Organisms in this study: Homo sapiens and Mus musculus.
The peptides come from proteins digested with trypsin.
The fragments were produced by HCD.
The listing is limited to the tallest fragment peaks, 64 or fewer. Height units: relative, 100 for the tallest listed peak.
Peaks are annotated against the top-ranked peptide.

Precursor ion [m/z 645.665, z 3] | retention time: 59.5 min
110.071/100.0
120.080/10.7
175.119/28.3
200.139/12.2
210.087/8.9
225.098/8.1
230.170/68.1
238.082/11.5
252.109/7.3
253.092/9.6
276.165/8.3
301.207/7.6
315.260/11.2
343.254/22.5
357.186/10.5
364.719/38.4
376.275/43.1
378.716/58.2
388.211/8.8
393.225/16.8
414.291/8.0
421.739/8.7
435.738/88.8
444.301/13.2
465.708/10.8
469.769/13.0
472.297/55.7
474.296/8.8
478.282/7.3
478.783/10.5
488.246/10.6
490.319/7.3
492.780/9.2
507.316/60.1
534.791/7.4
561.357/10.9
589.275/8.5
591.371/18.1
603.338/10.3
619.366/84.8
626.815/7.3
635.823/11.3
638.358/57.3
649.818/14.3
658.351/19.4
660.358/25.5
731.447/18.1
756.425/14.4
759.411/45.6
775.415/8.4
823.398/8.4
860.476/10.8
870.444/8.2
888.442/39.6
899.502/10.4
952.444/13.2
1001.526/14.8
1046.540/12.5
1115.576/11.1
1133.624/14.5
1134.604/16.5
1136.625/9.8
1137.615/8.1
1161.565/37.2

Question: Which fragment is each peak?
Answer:
- y1, 175.12
- y7, 823.40
- y8, 952.44
- b1, 343.25
- b2, 472.30
- b3, 619.37
- b4, 756.43
- b4++, 378.72
- b5++, 435.74
- y4-CH4SO, 488.25
- y6-CH4SO, 658.35
- y8-CH4SO, 888.44
- y9-CH4SO, 1001.53
- y10-CH4SO, 1115.58
- y10-H2O, 1161.57
- y11-H2O++, 649.82
- a1, 315.26
- a2, 444.30
- a3, 591.37
- internal-HN, 252.11
- H immonium, 110.07
- F immonium, 120.08
- intact tag, 230.17

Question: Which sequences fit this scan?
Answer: [+229.1629]-LEFHNIETGIM[+15.9949]TER (0.99)

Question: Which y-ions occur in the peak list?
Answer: y1, y7 and y8.

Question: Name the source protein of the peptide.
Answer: Neurexin-2 (NRXN2, Q9P2S2, Homo sapiens), residues 855 to 868 (shared; other genes: 2).